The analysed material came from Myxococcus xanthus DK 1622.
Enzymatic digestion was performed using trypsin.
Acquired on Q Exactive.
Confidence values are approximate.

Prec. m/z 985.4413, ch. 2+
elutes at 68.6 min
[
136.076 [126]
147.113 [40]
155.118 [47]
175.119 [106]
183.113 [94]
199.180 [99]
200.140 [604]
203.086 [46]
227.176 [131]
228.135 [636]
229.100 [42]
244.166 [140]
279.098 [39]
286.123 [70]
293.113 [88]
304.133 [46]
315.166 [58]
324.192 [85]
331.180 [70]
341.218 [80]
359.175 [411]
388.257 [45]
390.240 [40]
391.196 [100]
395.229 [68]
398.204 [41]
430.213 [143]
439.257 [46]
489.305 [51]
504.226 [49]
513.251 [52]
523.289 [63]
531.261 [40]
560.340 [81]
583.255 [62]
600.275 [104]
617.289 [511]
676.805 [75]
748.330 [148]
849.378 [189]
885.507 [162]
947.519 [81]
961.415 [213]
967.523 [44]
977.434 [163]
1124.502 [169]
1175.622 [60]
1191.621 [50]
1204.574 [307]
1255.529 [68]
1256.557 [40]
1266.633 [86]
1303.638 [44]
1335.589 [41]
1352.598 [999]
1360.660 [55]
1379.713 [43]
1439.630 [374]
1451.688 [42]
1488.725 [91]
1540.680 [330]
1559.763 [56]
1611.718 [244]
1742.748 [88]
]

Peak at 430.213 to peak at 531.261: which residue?
The spacing of 101.048 matches threonine (T), whose residue mass is 101.048.

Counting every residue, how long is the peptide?
The peptide is 17 residues long.

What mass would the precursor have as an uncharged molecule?
Take the m/z, subtract 1.00728, multiply what remains by 2, and you get 1968.868 Da.

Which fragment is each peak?
175.12 is y_1 +R | 391.20 is y_3 +SE | 617.29 is y_5 +PE | 748.33 is y_6 +M | 849.38 is y_7 +T | 977.43 is y_8 +Q | 1124.50 is y_9 +F | 1352.60 is y_11 +PM | 676.81 is y_11(2+) | 1439.63 is y_12 +S | 1540.68 is y_13 +T | 1611.72 is y_14 +A | 1742.75 is y_15 +M | 228.14 is b_2 +NL | 359.18 is b_3 +M | 430.21 is b_4 +A | 531.26 is b_5 +T | 513.25 is b_5-H2O | 1335.59 is b_12-H2O | 200.14 is a_2 | 331.18 is a_3 | 203.09 is internal MA | 229.10 is internal PM | 286.12 is internal MAT-H2O | 304.13 is internal MAT | 504.23 is internal PMFQ

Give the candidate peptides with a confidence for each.
NLMATSPMFQTMPESER
Estimated probability: 99%
Another precursor seems to contribute: QVLAAGAGVPLVEYDEDPK (2+, m/z 986.01): 147.11 is y_1 | 244.17 is y_2 | 341.22 is b_3 | 1204.57 is y_10 | 1303.64 is y_11 | 1360.66 is y_12 | 1488.73 is y_14 | 1559.76 is y_15